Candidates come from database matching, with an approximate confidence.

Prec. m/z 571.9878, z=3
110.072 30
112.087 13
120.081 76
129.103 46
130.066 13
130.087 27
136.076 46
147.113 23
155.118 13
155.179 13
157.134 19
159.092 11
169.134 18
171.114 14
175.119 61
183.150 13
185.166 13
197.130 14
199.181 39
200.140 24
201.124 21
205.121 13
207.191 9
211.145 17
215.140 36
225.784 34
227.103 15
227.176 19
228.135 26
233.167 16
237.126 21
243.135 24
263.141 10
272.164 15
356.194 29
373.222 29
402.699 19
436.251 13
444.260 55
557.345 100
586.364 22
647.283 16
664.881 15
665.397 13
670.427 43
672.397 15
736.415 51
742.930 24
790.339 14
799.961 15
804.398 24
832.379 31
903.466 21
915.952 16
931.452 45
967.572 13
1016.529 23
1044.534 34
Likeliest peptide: LEQGDGPIVLILAPTR, carrying a sodium ion in place of a proton (+21.982 Da) at an undetermined site
Probability correct: 0.90
Other possibilities: none in contention
Neutral mass: 1712.942 Da
Ions assigned:
110.072 30 none
112.087 13 immonium R-NH3
120.081 76 none
129.103 46 none
130.066 13 none
130.087 27 none
136.076 46 none
147.113 23 none
155.118 13 none
155.179 13 none
157.134 19 none
159.092 11 none
169.134 18 none
171.114 14 none
175.119 61 y1
183.150 13 none
185.166 13 none
197.130 14 none
199.181 39 none
200.140 24 none
201.124 21 none
205.121 13 none
207.191 9 none
211.145 17 none
215.140 36 a2
225.784 34 none
227.103 15 none
227.176 19 none
228.135 26 none
233.167 16 none
237.126 21 none
243.135 24 b2
263.141 10 none
272.164 15 none
356.194 29 y3-NH3
373.222 29 y3
402.699 19 none
436.251 13 none
444.260 55 y4
557.345 100 y5
586.364 22 none
647.283 16 none
664.881 15 none
665.397 13 none
670.427 43 y6
672.397 15 y13++
736.415 51 y14++
742.930 24 none
790.339 14 none
799.961 15 none
804.398 24 none
832.379 31 b8
903.466 21 none
915.952 16 none
931.452 45 b9
967.572 13 none
1016.529 23 none
1044.534 34 b10

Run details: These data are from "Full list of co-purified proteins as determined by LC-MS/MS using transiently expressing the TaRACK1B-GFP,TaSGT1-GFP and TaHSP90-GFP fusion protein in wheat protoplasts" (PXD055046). Organism of origin: Triticum aestivum. The sample: material: protoplasts; genotype: transient expression of TaSGT1-GFP; treatment: bait TaSGT1-GFP; time: 16 h after transfection; extract: immunoprecipitation eluate. Enzyme: trypsin. The technique used to fragment the peptides was HCD.